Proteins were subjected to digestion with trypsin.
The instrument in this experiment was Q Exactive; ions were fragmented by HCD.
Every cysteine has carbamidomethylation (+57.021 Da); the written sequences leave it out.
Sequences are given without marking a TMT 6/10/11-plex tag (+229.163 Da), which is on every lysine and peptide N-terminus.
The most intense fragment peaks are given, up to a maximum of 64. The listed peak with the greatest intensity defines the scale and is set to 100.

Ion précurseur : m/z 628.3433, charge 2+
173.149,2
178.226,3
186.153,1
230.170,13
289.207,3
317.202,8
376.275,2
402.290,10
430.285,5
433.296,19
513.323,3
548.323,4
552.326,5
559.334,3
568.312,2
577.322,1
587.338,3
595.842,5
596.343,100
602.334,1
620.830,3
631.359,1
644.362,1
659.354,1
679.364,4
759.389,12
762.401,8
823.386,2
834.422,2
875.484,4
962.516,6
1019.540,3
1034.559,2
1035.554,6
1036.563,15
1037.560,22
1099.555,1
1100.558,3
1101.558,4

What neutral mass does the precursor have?
Neutral mass = 2 × (m/z − 1.00728) = 1254.672 Da.

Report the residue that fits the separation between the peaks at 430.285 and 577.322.
Observed difference: 147.037. Matching residue: methionine (M) with oxidation. Residue mass: 147.035.

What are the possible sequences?
- SIM[Oxidation]MDGK [0.99]

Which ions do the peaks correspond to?
tag ion 230.17, a1 289.21, b1 317.20, y1 376.28, a2 402.29, b2 430.29, y2 433.30, b3-CH4SO 513.32, y3 548.32, b3 577.32, prec-CH4SO(2+) 596.34, b4-CH4SO 644.36, y4 679.36, b5-CH4SO 759.39, y5-CH4SO 762.40, b5 823.39, y6-CH4SO 875.48